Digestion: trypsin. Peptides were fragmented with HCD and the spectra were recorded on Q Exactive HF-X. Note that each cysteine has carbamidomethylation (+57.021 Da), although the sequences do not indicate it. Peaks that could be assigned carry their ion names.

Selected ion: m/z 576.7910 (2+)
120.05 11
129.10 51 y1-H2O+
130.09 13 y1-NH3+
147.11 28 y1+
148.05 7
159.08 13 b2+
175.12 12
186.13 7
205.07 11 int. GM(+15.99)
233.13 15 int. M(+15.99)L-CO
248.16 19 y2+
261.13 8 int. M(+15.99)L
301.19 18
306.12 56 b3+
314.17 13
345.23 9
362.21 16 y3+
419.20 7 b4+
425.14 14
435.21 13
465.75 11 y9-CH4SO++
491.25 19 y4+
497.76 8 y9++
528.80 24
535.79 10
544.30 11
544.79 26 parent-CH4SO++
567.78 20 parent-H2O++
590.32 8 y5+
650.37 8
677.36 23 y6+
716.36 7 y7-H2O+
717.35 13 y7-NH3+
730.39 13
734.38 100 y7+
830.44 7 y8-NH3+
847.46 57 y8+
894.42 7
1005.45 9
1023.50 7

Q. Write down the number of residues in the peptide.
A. The peptide has 11 residues.

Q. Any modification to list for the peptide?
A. Yep: oxidation on M3.

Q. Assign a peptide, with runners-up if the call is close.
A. TGM(+15.99)LGSVENTK
Est. probability: 0.99
Lower-ranked matches: nothing close

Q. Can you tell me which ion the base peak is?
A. The peak at m/z 734.38 is the ion y7+, which here means the last 7 residues (GSVENTK), charge 1+.

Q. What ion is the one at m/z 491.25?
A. The peak at m/z 491.25 is y4+: the last 4 residues (ENTK), charge 1+.